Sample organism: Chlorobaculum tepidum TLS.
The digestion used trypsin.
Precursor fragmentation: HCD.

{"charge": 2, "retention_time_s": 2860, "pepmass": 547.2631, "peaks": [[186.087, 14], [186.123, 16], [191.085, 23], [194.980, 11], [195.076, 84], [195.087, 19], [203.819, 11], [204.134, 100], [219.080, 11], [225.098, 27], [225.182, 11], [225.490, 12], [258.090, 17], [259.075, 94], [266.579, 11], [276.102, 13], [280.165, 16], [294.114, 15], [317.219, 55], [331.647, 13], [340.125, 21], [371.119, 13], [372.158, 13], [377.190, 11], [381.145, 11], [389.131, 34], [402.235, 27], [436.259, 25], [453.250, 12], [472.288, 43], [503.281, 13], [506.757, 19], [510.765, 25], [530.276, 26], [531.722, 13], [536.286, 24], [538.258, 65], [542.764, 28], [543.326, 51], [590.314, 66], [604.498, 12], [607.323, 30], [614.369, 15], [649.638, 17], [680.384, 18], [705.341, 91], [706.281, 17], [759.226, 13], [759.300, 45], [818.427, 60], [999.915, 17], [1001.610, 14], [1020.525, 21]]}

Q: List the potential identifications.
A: QM[Oxidation]IDSGEIGK - 0.99

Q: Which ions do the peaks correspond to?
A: 186.123 is y2-H2O; 204.134 is y2; 258.090 is b2-H2O; 259.075 is b2-NH3; 276.102 is b2; 317.219 is y3; 372.158 is b3-NH3; 389.131 is internal DSGE; 503.281 is y5; 538.258 is prec-H2O 2+; 590.314 is y6; 705.341 is y7; 759.300 is b7-H2O; 818.427 is y8

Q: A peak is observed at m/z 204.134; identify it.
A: The ion y2 accounts for m/z 204.134: the last 2 residues (GK), charge 1+.

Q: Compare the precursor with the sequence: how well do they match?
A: We calculate m/z 547.2633, so the error is -0.4 ppm.

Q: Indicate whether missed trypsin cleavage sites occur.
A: None were missed.

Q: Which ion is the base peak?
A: Peak at m/z 204.134, assigned y2: the last 2 residues (GK), charge 1+.